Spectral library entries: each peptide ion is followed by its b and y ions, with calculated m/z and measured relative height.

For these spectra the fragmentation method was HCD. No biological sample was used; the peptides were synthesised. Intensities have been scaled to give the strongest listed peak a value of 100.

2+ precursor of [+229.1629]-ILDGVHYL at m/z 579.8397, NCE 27
add_peak(295.165, 9) y2; add_peak(343.254, 1) b1; add_peak(432.224, 9) y3; add_peak(432.761, 100) b6²⁺; add_peak(514.292, 36) b7²⁺; add_peak(571.365, 11) b3; add_peak(588.314, 5) y5; add_peak(628.387, 3) b4; add_peak(727.455, 24) b5; add_peak(864.514, 5) b6

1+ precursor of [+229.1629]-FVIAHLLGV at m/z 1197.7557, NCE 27
add_peak(476.307, 14) b2; add_peak(538.335, 11) y5; add_peak(589.391, 39) b3; add_peak(660.428, 64) b4; add_peak(722.456, 10) y7; add_peak(797.487, 65) b5; add_peak(910.571, 100) b6; add_peak(1023.655, 91) b7; add_peak(1080.677, 29) b8

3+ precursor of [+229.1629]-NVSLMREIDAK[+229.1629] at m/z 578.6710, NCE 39
add_peak(344.213, 26) b1; add_peak(376.276, 36) y1; add_peak(443.282, 19) b2; add_peak(447.313, 100) y2; add_peak(465.773, 21) b6²⁺; add_peak(480.787, 4) y6²⁺; add_peak(530.314, 34) b3; add_peak(546.308, 2) y7²⁺; add_peak(562.340, 53) y3; add_peak(586.837, 6) b8²⁺
add_peak(602.850, 4) y8²⁺; add_peak(643.398, 36) b4; add_peak(644.350, 85) b9²⁺; add_peak(646.366, 11) y9²⁺; add_peak(675.424, 23) y4; add_peak(679.869, 6) b10²⁺; add_peak(695.900, 11) y10²⁺; add_peak(774.438, 15) b5; add_peak(804.466, 21) y5; add_peak(1059.582, 2) b7

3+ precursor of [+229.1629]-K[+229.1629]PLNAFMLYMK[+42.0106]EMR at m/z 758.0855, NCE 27
add_peak(175.119, 15) y1; add_peak(294.218, 33) b1²⁺; add_peak(306.159, 31) y2; add_peak(399.286, 21) b3²⁺; add_peak(435.202, 8) y3; add_peak(450.209, 12) y6²⁺; add_peak(456.308, 27) b4²⁺; add_peak(491.826, 62) b5²⁺; add_peak(565.360, 86) b6²⁺; add_peak(587.428, 20) b1
add_peak(605.308, 12) y4; add_peak(630.881, 98) b7²⁺; add_peak(687.423, 100) b8²⁺; add_peak(736.348, 24) y5; add_peak(768.954, 51) b9²⁺; add_peak(899.411, 39) y6; add_peak(919.527, 15) b11²⁺; add_peak(984.049, 30) b12²⁺; add_peak(1012.495, 30) y7; add_peak(1143.536, 22) y8
add_peak(1290.604, 12) y9

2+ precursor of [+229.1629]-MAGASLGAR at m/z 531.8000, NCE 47
add_peak(175.119, 100) y1; add_peak(246.156, 6) y2; add_peak(303.178, 11) y3; add_peak(361.211, 27) b1; add_peak(416.262, 8) y4; add_peak(432.248, 17) b2; add_peak(489.269, 34) b3; add_peak(503.294, 6) y5; add_peak(560.306, 46) b4; add_peak(574.331, 3) y6
add_peak(631.352, 10) y7; add_peak(647.338, 53) b5; add_peak(702.389, 18) y8; add_peak(760.422, 8) b6; add_peak(817.444, 11) b7

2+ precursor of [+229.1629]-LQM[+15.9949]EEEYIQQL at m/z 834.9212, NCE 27
add_peak(132.102, 4) y1; add_peak(260.160, 36) y2; add_peak(343.254, 2) b1; add_peak(388.219, 25) y3; add_peak(471.313, 5) b2; add_peak(501.303, 4) y4; add_peak(618.348, 6) b3; add_peak(747.391, 8) b4; add_peak(876.433, 16) b5; add_peak(1005.476, 80) b6
add_peak(1168.539, 100) b7; add_peak(1281.623, 92) b8; add_peak(1409.682, 41) b9

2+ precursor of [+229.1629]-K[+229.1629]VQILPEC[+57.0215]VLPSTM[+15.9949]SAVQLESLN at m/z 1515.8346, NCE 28
add_peak(246.145, 2) y2; add_peak(333.177, 2) y3; add_peak(462.219, 3) y4; add_peak(575.304, 6) y5; add_peak(587.428, 12) b1; add_peak(686.497, 10) b2; add_peak(703.362, 16) y6; add_peak(802.430, 7) y7; add_peak(814.555, 8) b3; add_peak(873.468, 2) y8
add_peak(927.639, 34) b4; add_peak(960.500, 2) y9; add_peak(1036.088, 3) b14²⁺; add_peak(1040.723, 100) b5; add_peak(1079.604, 4) b15²⁺; add_peak(1107.535, 2) y10; add_peak(1115.123, 10) b16²⁺; add_peak(1164.657, 21) b17²⁺; add_peak(1208.583, 3) y11; add_peak(1228.687, 20) b18²⁺
add_peak(1266.819, 9) b7; add_peak(1285.229, 15) b19²⁺; add_peak(1349.750, 19) b20²⁺; add_peak(1392.667, 39) y13; add_peak(1393.266, 7) b21²⁺; add_peak(1426.849, 4) b8; add_peak(1449.808, 6) b22²⁺; add_peak(1505.752, 5) y14; add_peak(1525.918, 16) b9; add_peak(1639.002, 46) b10

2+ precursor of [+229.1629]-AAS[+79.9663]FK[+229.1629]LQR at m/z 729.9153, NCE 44
add_peak(175.119, 100) y1; add_peak(301.207, 66) b1; add_peak(303.178, 15) y2; add_peak(372.244, 32) b2; add_peak(416.262, 16) y3; add_peak(460.798, 5) y5²⁺; add_peak(773.519, 7) y4; add_peak(920.588, 12) y5